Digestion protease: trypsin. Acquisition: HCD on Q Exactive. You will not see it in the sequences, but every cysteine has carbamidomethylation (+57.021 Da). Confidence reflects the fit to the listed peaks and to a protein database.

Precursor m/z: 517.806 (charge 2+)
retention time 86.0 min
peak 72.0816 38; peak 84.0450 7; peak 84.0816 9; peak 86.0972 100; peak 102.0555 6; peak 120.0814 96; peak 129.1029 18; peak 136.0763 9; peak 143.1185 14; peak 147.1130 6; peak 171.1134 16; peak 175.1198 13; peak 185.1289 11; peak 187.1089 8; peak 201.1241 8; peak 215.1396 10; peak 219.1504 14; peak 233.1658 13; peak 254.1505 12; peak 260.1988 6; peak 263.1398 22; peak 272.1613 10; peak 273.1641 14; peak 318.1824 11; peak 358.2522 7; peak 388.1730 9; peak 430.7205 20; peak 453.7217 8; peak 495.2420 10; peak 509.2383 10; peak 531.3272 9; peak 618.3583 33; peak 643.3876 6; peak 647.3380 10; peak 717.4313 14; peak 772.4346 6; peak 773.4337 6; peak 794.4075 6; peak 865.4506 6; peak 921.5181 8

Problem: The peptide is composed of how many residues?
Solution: 10 residues in total.

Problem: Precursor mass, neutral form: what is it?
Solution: The neutral mass is 1033.597 Da, from (m/z − 1.00728) × 2.

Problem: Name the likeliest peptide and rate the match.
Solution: LGFVSGVISR, probability 99%

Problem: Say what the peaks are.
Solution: [(72.0816, "imm(V)"), (86.0972, "imm(L/I)"), (120.0814, "imm(F)"), (143.1185, "a2"), (171.1134, "b2"), (175.1198, "y1"), (187.1089, "int VS"), (201.1241, "int IS"), (318.1824, "b3"), (531.3272, "y5"), (618.3583, "y6"), (717.4313, "y7"), (921.5181, "y9")]

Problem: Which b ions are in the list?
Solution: b2 and b3.

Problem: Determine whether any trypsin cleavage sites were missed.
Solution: None were missed.

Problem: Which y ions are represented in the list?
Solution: y1, y5, y6, y7 and y9.